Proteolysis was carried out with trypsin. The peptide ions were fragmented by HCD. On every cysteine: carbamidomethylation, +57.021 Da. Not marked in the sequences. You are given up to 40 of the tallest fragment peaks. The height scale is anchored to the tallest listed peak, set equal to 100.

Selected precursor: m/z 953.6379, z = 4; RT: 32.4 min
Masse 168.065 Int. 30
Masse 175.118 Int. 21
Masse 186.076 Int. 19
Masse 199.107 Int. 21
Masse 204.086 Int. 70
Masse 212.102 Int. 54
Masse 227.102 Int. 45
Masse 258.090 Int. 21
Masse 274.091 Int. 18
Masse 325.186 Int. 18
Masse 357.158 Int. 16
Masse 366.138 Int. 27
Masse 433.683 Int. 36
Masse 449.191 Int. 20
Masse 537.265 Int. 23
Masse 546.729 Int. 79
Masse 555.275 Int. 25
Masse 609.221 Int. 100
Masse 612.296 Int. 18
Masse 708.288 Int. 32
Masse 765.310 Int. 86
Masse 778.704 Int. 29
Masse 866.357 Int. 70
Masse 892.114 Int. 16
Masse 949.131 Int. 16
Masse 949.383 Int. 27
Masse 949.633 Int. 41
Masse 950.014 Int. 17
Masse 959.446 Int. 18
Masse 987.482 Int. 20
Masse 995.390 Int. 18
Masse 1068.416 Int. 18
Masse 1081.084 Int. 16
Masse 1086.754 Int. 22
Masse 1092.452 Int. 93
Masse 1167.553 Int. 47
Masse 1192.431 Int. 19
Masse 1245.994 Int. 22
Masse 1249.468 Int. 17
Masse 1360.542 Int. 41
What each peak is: 175.118 y1 +R; 449.191 y3 +NC; 609.221 y4 +C; 708.288 y5 +V; 765.310 y6 +G; 866.357 y7 +T; 433.683 y7(2+); 995.390 y8 +E; 1092.452 y9 +P; 546.729 y9(2+); 1192.431 y20(2+); 555.275 b5; 612.296 b6 +G; 959.446 b9 +PYS; 1360.542 b24(2+); 537.265 b5-18; 949.131 p-18(4+); 949.383 p-17(4+); 199.107 int. TP; 212.102 int. PN; 227.102 int. PE; 258.090 int. PC; 325.186 int. PNL; 357.158 int. PCV; 949.633 p-17(4+) 13C
Call: ETPNLGPYSPCVLCACNGHSETCDPETGVCNCR (confidence 90%)
PTMs: only the fixed ones; Precursor mass error: -0.9 ppm; Matched intensity: 71%; Backbone bonds with an ion: 12 of 32; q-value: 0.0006; Measured neutral mass: 3810.522 Da